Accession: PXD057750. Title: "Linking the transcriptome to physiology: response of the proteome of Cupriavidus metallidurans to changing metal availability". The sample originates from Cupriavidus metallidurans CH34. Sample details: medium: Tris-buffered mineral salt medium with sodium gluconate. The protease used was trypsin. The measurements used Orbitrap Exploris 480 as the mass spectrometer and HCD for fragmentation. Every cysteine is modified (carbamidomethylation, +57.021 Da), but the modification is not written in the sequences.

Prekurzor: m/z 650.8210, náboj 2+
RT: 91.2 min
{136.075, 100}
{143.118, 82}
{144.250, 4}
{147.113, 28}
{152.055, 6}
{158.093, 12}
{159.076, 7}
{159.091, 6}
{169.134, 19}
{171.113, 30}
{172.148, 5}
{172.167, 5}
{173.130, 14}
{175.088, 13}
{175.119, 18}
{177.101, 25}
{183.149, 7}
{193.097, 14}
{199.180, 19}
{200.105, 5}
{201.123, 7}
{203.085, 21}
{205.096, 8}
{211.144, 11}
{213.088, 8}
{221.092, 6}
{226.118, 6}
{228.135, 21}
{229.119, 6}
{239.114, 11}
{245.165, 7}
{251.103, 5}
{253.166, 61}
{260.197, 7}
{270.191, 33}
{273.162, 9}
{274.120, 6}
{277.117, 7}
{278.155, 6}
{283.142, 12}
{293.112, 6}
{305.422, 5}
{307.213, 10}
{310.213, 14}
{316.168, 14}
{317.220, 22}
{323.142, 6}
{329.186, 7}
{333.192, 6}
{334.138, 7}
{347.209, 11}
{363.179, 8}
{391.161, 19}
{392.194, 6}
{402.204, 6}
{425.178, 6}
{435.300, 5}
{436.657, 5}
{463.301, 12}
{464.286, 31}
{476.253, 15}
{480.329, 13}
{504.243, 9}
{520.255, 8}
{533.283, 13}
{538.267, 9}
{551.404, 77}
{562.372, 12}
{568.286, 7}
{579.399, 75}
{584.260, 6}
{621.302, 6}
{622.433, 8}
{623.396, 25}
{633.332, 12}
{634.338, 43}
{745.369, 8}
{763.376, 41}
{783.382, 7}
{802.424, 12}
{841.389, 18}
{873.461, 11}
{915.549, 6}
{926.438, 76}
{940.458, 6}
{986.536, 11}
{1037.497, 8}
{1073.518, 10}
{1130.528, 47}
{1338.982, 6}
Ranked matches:
1) GIGFYETGLGMR: 0.99
Mods: none
Formula: C58H89N15O17S
Calculated monoisotopic mass: 1299.6282 Da
Mass error: -0.5 ppm
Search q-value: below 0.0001
Species: Cupriavidus metallidurans
Neutral mass: 1299.627 Da
Peak labels: 136.075 = immonium Y, 143.118 = a2, 158.093 = y1-NH3, 171.113 = b2, 175.119 = y1, 228.135 = b3, 363.179 = y3, 520.255 = b5-H2O, 533.283 = y5, 538.267 = b5, 634.338 = y6, 745.369 = y7-H2O, 763.376 = y7, 926.438 = y8, 1073.518 = y9, 1130.528 = y10